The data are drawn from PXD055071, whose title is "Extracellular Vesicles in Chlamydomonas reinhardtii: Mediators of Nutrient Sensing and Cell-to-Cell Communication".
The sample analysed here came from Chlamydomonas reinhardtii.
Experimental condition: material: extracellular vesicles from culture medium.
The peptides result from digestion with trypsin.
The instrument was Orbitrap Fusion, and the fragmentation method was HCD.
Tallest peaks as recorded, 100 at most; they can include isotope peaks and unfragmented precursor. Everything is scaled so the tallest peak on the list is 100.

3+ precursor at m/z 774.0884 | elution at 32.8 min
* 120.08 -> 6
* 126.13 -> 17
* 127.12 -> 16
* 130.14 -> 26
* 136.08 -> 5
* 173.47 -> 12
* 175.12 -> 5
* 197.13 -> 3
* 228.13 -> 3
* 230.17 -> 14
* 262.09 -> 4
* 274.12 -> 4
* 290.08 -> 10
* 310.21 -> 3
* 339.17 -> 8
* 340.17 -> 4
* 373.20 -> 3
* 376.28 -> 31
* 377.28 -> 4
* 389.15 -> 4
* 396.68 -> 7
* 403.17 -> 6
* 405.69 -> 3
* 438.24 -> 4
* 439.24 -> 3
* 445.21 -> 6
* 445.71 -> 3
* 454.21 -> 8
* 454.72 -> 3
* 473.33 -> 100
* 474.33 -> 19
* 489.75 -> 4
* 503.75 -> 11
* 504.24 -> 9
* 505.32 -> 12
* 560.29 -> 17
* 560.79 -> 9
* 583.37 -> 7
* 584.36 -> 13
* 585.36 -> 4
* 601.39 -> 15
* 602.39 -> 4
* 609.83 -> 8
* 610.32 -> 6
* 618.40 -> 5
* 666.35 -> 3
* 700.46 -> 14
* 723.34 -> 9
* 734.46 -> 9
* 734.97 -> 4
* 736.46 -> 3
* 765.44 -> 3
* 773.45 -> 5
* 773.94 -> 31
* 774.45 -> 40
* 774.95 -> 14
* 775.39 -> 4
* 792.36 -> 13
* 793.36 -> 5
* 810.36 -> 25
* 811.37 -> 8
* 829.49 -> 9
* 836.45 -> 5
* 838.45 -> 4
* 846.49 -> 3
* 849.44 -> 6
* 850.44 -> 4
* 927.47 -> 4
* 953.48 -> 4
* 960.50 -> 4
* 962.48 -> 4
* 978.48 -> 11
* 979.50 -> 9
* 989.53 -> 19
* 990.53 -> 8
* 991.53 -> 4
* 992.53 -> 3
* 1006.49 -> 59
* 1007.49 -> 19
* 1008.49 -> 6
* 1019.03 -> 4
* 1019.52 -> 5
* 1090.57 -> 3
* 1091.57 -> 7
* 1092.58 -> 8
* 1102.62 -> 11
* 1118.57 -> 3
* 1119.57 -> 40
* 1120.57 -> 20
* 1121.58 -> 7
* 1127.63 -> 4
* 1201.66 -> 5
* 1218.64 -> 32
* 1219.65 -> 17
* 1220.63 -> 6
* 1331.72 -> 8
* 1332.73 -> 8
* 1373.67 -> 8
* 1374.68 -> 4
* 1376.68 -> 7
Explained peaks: 376.28 y1 +K[TMT6plex], 473.33 y2 +P, 601.39 y3 +Q, 700.46 y4 +V, 829.49 y5 +E, 989.53 y6 +C[Carbamidomethyl], 1102.62 y7 +I, 1201.66 y8 +V, 723.34 b4, 810.36 b5 +S, 1006.49 b7 +PV, 1119.57 b8 +L, 1218.64 b9 +V, 1331.72 b10 +I, 584.36 y3-NH3, 792.36 b5-H2O, 1091.57 a8, 197.13 internal-PV, 228.13 internal-VQ, 262.09 internal-C[Carbamidomethyl]E-CO, 274.12 internal-IC[Carbamidomethyl], 290.08 internal-C[Carbamidomethyl]E, 310.21 internal-PVL, 389.15 internal-C[Carbamidomethyl]EV, 403.17 internal-IC[Carbamidomethyl]E, 120.08 immonium F, 230.17 intact tag, 126.13 reporter ion, 127.12 reporter ion, 130.14 reporter ion, 377.28 y1 13C, 474.33 y2 13C, 585.36 y3-NH3 13C, 602.39 y3 13C, 793.36 b5-H2O 13C, 811.37 b5 13C, 990.53 y6 13C, 1007.49 b7 13C, 1008.49 b7 13C2, 1092.58 a8 13C, 1120.57 b8 13C, 1121.58 b8 13C2, 1219.65 b9 13C, 1332.73 b10 13C
Peptide matches:
- [TMT6plex]-GFC[Carbamidomethyl]ESPVLVIC[Carbamidomethyl]EVQPK[TMT6plex], probability 0.99
Mods: a TMT 6/10/11-plex tag on the N-terminus, carbamidomethylation on C3, carbamidomethylation on C11 and a TMT 6/10/11-plex tag on K16
Chemical formula: C98[13C]8H172N22[15N]2O29S2
Calculated monoisotopic mass: 2319.2373 Da
Intensity explained: 63%
Bond coverage: 11 of 15
Protein: Uncharacterized protein (CHLRE_06g278256v5, A8J8V5)
Protein positions: 112-127
Taxon: Chlamydomonas reinhardtii
Measured neutral mass: 2319.243 Da
Residues the ladder does not order: G1-E4, P6-V7